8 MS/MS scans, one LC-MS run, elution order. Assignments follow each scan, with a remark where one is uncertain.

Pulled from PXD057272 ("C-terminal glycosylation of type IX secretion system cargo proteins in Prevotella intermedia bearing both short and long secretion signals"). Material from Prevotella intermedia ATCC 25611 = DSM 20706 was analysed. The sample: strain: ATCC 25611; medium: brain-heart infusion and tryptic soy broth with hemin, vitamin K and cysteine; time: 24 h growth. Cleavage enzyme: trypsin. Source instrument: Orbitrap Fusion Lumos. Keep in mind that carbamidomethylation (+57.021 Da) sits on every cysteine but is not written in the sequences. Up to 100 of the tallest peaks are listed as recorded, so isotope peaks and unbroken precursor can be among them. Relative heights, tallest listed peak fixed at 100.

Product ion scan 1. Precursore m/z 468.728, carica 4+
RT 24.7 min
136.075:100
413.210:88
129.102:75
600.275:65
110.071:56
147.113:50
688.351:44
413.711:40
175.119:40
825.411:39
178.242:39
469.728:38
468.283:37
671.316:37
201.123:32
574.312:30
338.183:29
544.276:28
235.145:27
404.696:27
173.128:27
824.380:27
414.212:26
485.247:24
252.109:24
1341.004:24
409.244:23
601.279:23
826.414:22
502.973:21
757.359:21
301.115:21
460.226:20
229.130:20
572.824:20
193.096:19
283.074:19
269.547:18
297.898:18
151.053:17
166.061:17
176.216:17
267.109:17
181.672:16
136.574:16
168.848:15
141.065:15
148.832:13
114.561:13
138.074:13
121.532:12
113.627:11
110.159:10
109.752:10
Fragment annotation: {"175.119": "y1 +R", "574.312": "y4 +H[Oxidation]VF", "688.351": "y5 +N", "825.411": "y6 +H", "413.210": "y6^2", "544.276": "y8^2 +YV", "485.247": "b4", "600.275": "b5 +D", "671.316": "b6 +A", "404.696": "y6-NH3^2", "252.109": "int. HN", "301.115": "int. DAN", "110.071": "imm(H)", "136.075": "imm(Y)", "413.711": "y6^2 isotope", "414.212": "y6^2 2nd isotope", "601.279": "b5 isotope", "826.414": "y6 isotope"}
Sequence: DNRVDANYVHNH[Oxidation]VFR, 55%

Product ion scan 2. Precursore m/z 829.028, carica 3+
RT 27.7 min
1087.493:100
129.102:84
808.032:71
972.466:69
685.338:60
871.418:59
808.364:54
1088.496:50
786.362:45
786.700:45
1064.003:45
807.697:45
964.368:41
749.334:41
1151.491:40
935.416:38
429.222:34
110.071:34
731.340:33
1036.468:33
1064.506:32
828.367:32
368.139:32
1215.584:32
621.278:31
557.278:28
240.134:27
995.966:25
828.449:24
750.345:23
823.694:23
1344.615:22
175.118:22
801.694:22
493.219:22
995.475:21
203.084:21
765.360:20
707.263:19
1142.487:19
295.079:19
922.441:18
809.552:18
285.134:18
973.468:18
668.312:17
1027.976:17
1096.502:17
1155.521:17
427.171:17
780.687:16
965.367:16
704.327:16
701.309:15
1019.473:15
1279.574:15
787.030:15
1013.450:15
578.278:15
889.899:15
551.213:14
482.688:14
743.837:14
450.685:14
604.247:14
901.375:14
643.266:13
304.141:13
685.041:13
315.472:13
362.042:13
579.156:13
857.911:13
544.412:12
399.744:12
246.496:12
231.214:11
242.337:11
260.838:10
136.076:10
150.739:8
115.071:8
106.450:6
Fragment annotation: {"175.118": "y1 +R", "493.219": "y4 +GNM[Oxidation]", "621.278": "y5 +Q", "749.334": "y6 +Q", "935.416": "y7 +W", "1036.468": "y8 +T", "1151.491": "y9 +D", "1279.574": "y10 +K", "889.899": "y14^2", "295.079": "b2 +MM[Dioxidation]", "707.263": "b5 +HFQ", "964.368": "b7 +EQ", "482.688": "b7^2", "304.141": "y2-H2O", "429.222": "y4-CH4SO", "557.278": "y5-CH4SO", "604.247": "y5-NH3", "685.338": "y6-CH4SO", "871.418": "y7-CH4SO", "972.466": "y8-CH4SO", "1215.584": "y10-CH4SO", "857.911": "y14-CH4SO^2", "1087.493": "y17-NH3^2", "807.697": "prec-CH4SO^3", "110.071": "imm(H)", "750.345": "y6 isotope", "808.032": "prec-CH4SO^3 isotope", "808.364": "prec-CH4SO^3 2nd isotope", "965.367": "b7 isotope", "973.468": "y8-CH4SO isotope"}
Sequence: MM[Dioxidation]HFQEQLEKDTWQQGNM[Oxidation]R, 55%; else M[Dioxidation]MHFQEQLEKDTWQQGNM[Oxidation]R, 35%
Too few site-determining ions to place the modification firmly.

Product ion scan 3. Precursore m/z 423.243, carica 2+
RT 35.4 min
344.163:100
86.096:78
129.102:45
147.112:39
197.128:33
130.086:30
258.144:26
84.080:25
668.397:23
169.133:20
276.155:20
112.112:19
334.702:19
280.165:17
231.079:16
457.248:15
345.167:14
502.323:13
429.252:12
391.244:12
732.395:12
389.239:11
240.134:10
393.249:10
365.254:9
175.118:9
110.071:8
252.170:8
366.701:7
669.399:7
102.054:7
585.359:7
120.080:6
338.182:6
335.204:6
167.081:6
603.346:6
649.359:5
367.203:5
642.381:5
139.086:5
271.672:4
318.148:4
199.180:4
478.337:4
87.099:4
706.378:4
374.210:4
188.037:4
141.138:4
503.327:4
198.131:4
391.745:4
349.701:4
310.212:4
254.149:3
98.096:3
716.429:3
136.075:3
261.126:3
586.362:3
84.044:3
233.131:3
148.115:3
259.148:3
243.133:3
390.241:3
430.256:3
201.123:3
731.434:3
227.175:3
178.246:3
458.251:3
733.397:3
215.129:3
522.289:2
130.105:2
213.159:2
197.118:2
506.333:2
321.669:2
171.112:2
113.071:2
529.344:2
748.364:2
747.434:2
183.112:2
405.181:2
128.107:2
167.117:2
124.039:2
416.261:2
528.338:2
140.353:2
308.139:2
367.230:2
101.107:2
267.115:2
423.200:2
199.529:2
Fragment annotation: {"147.112": "y1 +K", "276.155": "y2 +E", "389.239": "y3 +I", "502.323": "y4 +L", "649.359": "y5 +M[Oxidation]", "706.378": "y6 +G", "197.128": "b2 +[Delta:H(2)C(2)]-LG", "344.163": "b3 +M[Oxidation]", "457.248": "b4 +L", "129.102": "y1-H2O", "130.086": "y1-NH3", "258.144": "y2-H2O", "585.359": "y5-CH4SO", "642.381": "y6-CH4SO", "280.165": "b3-CH4SO", "393.249": "b4-CH4SO", "506.333": "b5-CH4SO", "112.112": "a1", "169.133": "a2", "429.252": "a4", "391.244": "prec-CH4SO^2", "199.180": "int. LI-CO", "227.175": "int. LI", "233.131": "int. M[Oxidation]L-CO", "243.133": "int. IE", "261.126": "int. M[Oxidation]L", "318.148": "int. GM[Oxidation]L", "374.210": "int. M[Oxidation]LI", "84.044": "imm(E-H2O)", "84.080": "imm(K-NH3)", "86.096": "imm(L/I)", "101.107": "imm(K)", "102.054": "imm(E)", "87.099": "imm(L/I) isotope", "130.105": "y1-H2O isotope", "148.115": "y1 isotope", "198.131": "b2 isotope", "259.148": "y2-H2O isotope", "345.167": "b3 isotope", "390.241": "y3 isotope", "391.745": "prec-CH4SO^2 isotope", "430.256": "a4 isotope", "458.251": "b4 isotope", "503.327": "y4 isotope", "586.362": "y5-CH4SO isotope"}
Sequence: [Delta:H(2)C(2)]-LGM[Oxidation]LIEK, 70%; else [Delta:H(2)C(2)]-LGM[Oxidation]LLEK, 20%
The sequence fits with Ile and with Leu.

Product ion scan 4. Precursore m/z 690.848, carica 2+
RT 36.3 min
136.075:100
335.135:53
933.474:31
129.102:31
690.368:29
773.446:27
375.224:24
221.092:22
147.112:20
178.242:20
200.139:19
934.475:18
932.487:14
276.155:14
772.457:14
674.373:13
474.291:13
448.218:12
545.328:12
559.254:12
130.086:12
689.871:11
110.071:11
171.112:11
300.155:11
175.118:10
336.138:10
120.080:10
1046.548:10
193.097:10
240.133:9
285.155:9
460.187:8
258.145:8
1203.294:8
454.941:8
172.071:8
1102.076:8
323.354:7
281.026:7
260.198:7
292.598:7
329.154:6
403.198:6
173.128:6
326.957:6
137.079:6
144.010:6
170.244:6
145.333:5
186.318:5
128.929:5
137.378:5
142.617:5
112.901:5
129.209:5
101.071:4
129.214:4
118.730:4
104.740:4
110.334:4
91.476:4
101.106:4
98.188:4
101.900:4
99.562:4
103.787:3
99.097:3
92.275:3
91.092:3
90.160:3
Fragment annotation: {"147.112": "y1 +K", "276.155": "y2 +E", "375.224": "y3 +V", "474.291": "y4 +V", "545.328": "y5 +A", "674.373": "y6 +Q[Deamidated]", "773.446": "y7 +V", "933.474": "y8 +C", "1046.548": "y9 +L", "221.092": "b2 +YG", "335.135": "b3 +N", "448.218": "b4 +L", "129.102": "y1-H2O", "130.086": "y1-NH3", "258.145": "y2-H2O", "193.097": "a2", "171.112": "int. AV", "172.071": "int. GN", "285.155": "int. GNL", "300.155": "int. VQ[Deamidated]A", "460.187": "int. CVQ[Deamidated]A", "101.106": "imm(K)", "136.075": "imm(Y)", "137.079": "imm(Y) isotope", "336.138": "b3 isotope", "934.475": "y8 isotope"}
Sequence: YGNLCVQ[Deamidated]AVVEK, 99%
Elemental formula: C60H97N15O20S

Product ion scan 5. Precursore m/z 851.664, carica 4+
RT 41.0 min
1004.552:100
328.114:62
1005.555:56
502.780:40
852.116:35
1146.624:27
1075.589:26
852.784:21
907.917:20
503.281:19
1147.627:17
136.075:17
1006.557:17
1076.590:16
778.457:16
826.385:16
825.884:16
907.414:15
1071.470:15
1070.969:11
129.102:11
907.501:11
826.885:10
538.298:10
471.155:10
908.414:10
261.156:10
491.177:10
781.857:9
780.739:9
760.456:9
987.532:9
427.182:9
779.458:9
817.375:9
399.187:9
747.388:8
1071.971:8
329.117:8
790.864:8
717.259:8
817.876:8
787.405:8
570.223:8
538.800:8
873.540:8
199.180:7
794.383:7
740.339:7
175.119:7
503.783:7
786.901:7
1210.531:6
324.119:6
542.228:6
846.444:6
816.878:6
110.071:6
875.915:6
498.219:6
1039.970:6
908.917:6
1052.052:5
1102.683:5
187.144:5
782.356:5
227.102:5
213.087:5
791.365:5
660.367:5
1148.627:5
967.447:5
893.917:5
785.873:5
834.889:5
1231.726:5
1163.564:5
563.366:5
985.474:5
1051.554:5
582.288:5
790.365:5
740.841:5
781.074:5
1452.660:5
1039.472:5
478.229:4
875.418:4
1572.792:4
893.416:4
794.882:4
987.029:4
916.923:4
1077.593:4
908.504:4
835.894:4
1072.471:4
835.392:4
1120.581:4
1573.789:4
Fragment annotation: {"175.119": "y1 +R", "563.366": "y4 +FIK", "778.457": "y6 +SQ", "907.501": "y7 +E", "1004.552": "y8 +P", "502.780": "y8^2", "1075.589": "y9 +A", "538.298": "y9^2", "1146.624": "y10 +A", "1572.792": "y14", "786.901": "y14^2", "834.889": "b15^2", "987.532": "y8-NH3", "471.155": "b4-NH3", "570.223": "b5-NH3", "717.259": "b6-NH3", "740.339": "b13-NH3^2", "790.365": "b14-H2O^2", "790.864": "b14-NH3^2", "825.884": "b15-H2O^2", "907.414": "b16-H2O^2", "1070.969": "b19-H2O^2", "213.087": "int. PD", "227.102": "int. PE", "328.114": "int. PDD", "427.182": "int. PDDV", "491.177": "int. YPDD", "498.219": "int. PDDVA", "110.071": "imm(H)", "136.075": "imm(Y)", "329.117": "int. PDD isotope", "503.281": "y8^2 isotope", "503.783": "y8^2 2nd isotope", "538.800": "y9^2 isotope", "740.841": "b13-NH3^2 isotope", "779.458": "y6 isotope", "787.405": "y14^2 isotope", "791.365": "b14-NH3^2 isotope", "826.385": "b15-H2O^2 isotope", "826.885": "b15-H2O^2 2nd isotope", "835.392": "b15^2 isotope", "835.894": "b15^2 2nd isotope", "907.917": "b16-H2O^2 isotope", "908.414": "b16-H2O^2 2nd isotope", "908.504": "y7 isotope", "908.917": "b16-H2O^2 3rd isotope", "1005.555": "y8 isotope", "1006.557": "y8 2nd isotope", "1071.470": "b19-H2O^2 isotope", "1071.971": "b19-H2O^2 2nd isotope", "1072.471": "b19-H2O^2 3rd isotope", "1076.590": "y9 isotope", "1077.593": "y9 2nd isotope", "1147.627": "y10 isotope", "1148.627": "y10 2nd isotope", "1573.789": "y14 isotope"}
Sequence: [Delta:H(2)C(2)]-QSDMVM[Oxidation]VAVHLNETAYPDDVAAPESQFIKR, 35%

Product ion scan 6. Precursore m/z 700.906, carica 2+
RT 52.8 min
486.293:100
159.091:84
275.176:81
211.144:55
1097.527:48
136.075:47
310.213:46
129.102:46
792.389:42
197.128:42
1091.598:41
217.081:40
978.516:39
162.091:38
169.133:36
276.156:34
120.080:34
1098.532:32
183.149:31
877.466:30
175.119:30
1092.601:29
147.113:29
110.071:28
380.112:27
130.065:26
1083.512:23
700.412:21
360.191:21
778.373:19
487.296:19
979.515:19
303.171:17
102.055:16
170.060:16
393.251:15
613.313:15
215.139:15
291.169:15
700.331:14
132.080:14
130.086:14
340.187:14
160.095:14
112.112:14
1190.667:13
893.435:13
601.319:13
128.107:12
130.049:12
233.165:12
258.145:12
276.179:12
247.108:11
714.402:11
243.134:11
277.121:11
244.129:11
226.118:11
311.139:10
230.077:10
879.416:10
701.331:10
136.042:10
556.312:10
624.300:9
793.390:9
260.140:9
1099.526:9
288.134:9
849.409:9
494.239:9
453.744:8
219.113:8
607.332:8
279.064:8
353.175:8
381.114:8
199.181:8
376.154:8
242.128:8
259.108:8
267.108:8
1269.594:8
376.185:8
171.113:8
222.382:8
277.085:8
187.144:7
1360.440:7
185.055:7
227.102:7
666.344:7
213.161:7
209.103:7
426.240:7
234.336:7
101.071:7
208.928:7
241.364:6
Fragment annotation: -
Sequence: no reliable match

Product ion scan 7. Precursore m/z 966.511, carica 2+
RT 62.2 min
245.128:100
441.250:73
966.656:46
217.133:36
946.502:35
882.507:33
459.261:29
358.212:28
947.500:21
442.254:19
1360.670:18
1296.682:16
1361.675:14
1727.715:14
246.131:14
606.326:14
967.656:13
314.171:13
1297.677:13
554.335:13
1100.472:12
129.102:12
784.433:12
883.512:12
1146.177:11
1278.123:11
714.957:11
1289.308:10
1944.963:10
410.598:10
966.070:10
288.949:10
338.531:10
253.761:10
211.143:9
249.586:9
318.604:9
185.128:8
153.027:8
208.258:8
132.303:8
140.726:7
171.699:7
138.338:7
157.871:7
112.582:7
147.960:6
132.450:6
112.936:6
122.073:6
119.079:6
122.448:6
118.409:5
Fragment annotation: {"606.326": "y5", "946.502": "y9", "1360.670": "y13", "245.128": "b2 +[Delta:H(2)C(2)]-FA", "358.212": "b3 +I", "459.261": "b4 +T", "129.102": "y1-H2O", "882.507": "y9-CH4SO", "1296.682": "y13-CH4SO", "441.250": "b4-H2O", "554.335": "b5-H2O", "217.133": "a2", "185.128": "int. AI", "211.143": "int. LP", "246.131": "b2 isotope", "442.254": "b4-H2O isotope", "883.512": "y9-CH4SO isotope", "947.500": "y9 isotope", "1297.677": "y13-CH4SO isotope", "1361.675": "y13 isotope"}
Sequence: [Delta:H(2)C(2)]-FAITIGDELPSGVLQM[Oxidation]AK, 40%

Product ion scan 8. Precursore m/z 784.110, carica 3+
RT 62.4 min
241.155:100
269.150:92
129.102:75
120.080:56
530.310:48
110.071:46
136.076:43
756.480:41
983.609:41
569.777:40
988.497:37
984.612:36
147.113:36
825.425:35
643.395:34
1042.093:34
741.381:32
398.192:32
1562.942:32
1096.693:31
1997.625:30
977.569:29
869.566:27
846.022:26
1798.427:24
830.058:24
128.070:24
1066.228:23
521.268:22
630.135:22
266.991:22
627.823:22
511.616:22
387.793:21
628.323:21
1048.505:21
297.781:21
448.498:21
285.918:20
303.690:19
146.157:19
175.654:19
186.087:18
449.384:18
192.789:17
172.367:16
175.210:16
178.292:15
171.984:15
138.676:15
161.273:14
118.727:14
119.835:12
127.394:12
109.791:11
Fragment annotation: {"147.113": "y1 +K", "530.310": "y4 +HVF", "643.395": "y5 +I", "756.480": "y6 +I", "869.566": "y7 +I", "983.609": "y8 +N", "1096.693": "y9 +I", "1562.942": "y14", "846.022": "y15^2 +K", "269.150": "b2 +[Delta:H(2)C(2)]-LE", "398.192": "b3 +E", "521.268": "b9^2", "627.823": "b11^2 +NV", "741.381": "b13^2 +IN", "129.102": "y1-H2O", "569.777": "b10-NH3^2", "241.155": "a2", "110.071": "imm(H)", "120.080": "imm(F)", "628.323": "b11^2 isotope", "984.612": "y8 isotope"}
Sequence: [Delta:H(2)C(2)]-LEEFDKPGVNVINIIIHVFK, 85%